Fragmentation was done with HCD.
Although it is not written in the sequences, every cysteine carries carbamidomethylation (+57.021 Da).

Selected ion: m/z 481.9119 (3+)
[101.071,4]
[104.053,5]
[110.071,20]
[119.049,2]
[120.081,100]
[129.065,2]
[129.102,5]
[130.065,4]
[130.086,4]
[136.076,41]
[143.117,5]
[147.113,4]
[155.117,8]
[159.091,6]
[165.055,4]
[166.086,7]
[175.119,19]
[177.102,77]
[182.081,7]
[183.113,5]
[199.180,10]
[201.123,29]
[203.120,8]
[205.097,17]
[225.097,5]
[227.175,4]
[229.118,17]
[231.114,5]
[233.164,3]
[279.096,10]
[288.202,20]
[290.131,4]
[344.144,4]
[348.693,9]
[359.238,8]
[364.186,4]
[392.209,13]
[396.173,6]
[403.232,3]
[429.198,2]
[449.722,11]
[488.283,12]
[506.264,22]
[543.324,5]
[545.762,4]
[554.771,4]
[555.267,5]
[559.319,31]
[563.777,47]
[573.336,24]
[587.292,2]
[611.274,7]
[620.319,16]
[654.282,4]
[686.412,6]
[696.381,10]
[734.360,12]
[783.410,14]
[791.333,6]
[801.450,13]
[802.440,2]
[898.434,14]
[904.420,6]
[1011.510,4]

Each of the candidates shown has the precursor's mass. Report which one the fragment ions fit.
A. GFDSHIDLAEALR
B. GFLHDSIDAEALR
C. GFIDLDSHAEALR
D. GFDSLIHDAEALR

C, peptide GFIDLDSHAEALR. b and y ion matches: 7 for A, 8 for B, 15 for C and 7 for D.

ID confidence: firm
Peak labels:
110.071	imm(H)
120.081	imm(F)
175.119	y(1)
177.102	a(2)
201.123	internal ID-CO
205.097	b(2)
225.097	internal SH
229.118	internal ID
288.202	y(2)
344.144	internal DLD
348.693	y(6)^2
359.238	y(3)
392.209	y(7)^2
449.722	y(8)^2
488.283	y(4)
506.264	y(9)^2
554.771	y(10)-H2O^2
555.267	y(10)-NH3^2
559.319	y(5)
563.777	y(10)^2
620.319	y(11)^2
696.381	y(6)
783.410	y(7)
898.434	y(8)